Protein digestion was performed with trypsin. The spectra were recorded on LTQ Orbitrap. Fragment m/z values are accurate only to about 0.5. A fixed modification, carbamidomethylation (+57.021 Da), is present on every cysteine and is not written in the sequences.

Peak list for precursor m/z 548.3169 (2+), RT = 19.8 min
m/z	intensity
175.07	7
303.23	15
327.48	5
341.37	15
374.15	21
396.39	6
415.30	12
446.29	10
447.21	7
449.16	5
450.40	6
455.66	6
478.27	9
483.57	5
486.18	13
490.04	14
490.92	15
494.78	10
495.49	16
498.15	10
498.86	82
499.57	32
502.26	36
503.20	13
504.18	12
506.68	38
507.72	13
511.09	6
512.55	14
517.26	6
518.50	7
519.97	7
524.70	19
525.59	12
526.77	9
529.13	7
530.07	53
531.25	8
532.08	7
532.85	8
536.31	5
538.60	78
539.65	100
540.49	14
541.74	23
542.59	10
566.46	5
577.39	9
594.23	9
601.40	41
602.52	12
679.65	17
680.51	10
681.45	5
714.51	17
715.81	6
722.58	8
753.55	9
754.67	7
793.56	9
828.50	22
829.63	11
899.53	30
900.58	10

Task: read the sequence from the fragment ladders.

Precursor m/z 548.3169 at 2+ works out to 1094.619 Da neutral mass.

The y-ion series, read from the C-terminus, with a start of 19.018 (water plus a proton):
y1 175.07: +156.05 = R
y2 303.23: +128.16 = K/Q
y3 374.15: +70.92 = A
y4 502.26: +128.11 = K/Q
y5 601.40: +99.14 = V
y6 714.51: +113.11 = L/I
y7 828.50: +113.99 = N
y8 899.53: +71.03 = A
How far from the last y ion to MH+? 196.10 = a gap that could be P + V

Here is the b series, read from the N-terminus and starting from a proton (1.007):
b? 722.58: +721.57 = residues not identified by this step
b? 793.56: +70.98 = A
MH+ minus water minus the last b ion: 284.06 = a gap that could be F + H, or H + M(+15.99), or K/Q + R

From these steps alone: [gap 196.10]ANLV(K/Q)A(K/Q)R. L stands for leucine or isoleucine, which have the same mass.

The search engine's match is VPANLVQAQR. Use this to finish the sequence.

Gap 196.10 -> VP (196.121)
Peptide mass: 1094.620 Da (calculated).

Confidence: near certain
Interpreted peaks: y1 175.07 | y2 303.23 | y3 374.15 | y8^2 450.40 | b5-17 478.27 | y9^2 498.86 | y4 502.26 | y4 M+1 503.20 | precursor-18^2 539.65 | a6 566.46 | b6-17 577.39 | y5 601.40 | y5 M+1 602.52 | y6 714.51 | b7 722.58 | b8 793.56 | y7 828.50 | y7 M+1 829.63 | y8 899.53 | y8 M+1 900.58